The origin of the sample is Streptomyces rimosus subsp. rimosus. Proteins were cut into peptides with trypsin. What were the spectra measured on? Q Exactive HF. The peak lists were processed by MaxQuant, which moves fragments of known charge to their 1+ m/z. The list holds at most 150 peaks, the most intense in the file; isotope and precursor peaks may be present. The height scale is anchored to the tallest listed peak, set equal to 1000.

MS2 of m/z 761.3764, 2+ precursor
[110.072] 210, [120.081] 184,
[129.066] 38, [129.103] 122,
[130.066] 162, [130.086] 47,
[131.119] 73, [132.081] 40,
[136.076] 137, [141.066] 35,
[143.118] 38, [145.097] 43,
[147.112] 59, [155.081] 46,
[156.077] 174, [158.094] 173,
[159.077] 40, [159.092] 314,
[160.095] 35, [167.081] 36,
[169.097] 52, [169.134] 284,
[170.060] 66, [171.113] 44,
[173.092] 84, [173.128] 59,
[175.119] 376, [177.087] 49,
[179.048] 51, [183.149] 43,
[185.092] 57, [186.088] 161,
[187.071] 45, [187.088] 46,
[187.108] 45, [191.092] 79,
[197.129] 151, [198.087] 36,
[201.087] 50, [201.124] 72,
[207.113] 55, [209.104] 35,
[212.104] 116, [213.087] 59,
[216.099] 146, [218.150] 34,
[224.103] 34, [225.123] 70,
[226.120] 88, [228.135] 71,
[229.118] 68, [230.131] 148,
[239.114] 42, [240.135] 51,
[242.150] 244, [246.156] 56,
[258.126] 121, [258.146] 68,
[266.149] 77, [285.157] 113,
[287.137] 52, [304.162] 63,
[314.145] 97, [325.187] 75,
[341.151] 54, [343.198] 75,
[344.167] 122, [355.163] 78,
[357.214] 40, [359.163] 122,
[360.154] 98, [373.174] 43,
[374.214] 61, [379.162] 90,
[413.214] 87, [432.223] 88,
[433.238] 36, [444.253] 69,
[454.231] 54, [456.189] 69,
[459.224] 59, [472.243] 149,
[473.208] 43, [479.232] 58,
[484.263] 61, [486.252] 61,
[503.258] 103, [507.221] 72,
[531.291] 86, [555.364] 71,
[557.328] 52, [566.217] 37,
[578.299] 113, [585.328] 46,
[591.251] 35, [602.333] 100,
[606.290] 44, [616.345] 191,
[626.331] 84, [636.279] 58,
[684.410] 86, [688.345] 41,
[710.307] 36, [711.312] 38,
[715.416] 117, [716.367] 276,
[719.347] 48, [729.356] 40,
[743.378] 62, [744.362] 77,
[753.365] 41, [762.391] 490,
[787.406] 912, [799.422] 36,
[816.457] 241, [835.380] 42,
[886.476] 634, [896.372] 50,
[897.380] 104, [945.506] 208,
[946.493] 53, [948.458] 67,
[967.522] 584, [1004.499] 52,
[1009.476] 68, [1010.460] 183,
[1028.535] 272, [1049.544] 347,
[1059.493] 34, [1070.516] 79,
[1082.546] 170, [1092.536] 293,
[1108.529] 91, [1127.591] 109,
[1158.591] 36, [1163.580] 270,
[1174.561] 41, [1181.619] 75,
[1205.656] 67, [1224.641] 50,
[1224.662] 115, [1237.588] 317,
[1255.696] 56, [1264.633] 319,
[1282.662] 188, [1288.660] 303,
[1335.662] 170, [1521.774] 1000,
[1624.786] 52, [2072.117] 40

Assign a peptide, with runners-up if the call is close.
WATNYVANAVQER [99%]

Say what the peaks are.
136.08: imm(Y), 158.09: y1-NH3, 159.09: imm(W), 160.10: imm(W) iso1, 175.12: y1, 230.13: a2, 258.13: b2, 285.16: internal VAN, 287.14: y2-NH3, 304.16: y2, 379.16: internal TNY, 413.21: internal NAVQ, 432.22: y3, 456.19: b4-NH3, 473.21: b4, 531.29: y4, 602.33: y5, 636.28: b5, 716.37: y6, 787.41: y7, 886.48: y8, 1049.54: y9, 1163.58: y10, 1264.63: y11, 1335.66: y12